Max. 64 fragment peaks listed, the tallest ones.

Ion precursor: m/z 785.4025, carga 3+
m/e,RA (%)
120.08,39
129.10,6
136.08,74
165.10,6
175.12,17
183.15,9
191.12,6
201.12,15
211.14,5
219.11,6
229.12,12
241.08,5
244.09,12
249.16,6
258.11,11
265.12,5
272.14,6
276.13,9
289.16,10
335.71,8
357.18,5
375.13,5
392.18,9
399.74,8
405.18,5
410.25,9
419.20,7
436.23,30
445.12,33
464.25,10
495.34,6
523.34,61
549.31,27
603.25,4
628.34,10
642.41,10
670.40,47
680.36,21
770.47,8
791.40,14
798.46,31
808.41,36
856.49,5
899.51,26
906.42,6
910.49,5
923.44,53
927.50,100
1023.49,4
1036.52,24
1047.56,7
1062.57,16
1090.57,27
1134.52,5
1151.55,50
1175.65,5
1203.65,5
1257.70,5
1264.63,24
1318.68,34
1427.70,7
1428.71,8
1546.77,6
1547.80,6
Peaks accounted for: [(175.12, "y1+"), (289.16, "y2+"), (436.23, "y3+"), (549.31, "y4+"), (680.36, "y5+"), (808.41, "y6+"), (923.44, "y7+"), (1036.52, "y8+"), (1151.55, "y9+"), (1264.63, "y10+"), (1427.70, "y11+"), (410.25, "b3+"), (523.34, "b4+"), (670.40, "b5+"), (335.71, "b5++"), (798.46, "b6+"), (399.74, "b6++"), (927.50, "b7+"), (464.25, "b7++"), (1090.57, "b8+"), (1203.65, "b9+"), (1318.68, "b10+"), (272.14, "y2-NH3+"), (419.20, "y3-NH3+"), (906.42, "y7-NH3+"), (1134.52, "y9-NH3+"), (495.34, "a4+"), (642.41, "a5+"), (770.47, "a6+"), (899.51, "a7+"), (1062.57, "a8+"), (1175.65, "a9+"), (201.12, "int LD-CO"), (229.12, "int LD"), (244.09, "int DQ"), (258.11, "int QE"), (276.13, "int FQ"), (357.18, "int IDQ"), (375.13, "int DQM"), (392.18, "int YLD"), (405.18, "int FQE"), (120.08, "imm. F"), (136.08, "imm. Y"), (1428.71, "y11+ 13C")]
Candidates:
1. [+57.0215]-RPVLFQEYLDIDQMIFNR, probability 0.65
2. none of these, probability 0.35
Precursor neutral mass: 2353.186 Da

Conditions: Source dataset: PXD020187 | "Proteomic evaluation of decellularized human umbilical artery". The sample under study is from Homo sapiens. Proteomic characterisation of human umbilical arteries before and after a detergent-based decellularization protocol, to judge preservation of extracellular matrix and cytoskeletal proteins for small diameter vascular grafts. Native (n=5) and decellularized (n=5) arteries were compared by label-free LC-MS/MS. Conditions of this sample: material: umbilical artery; treatment: native (not decellularized). Digestion enzyme: trypsin. The fragmentation method was HCD, and the measurements were made on LTQ.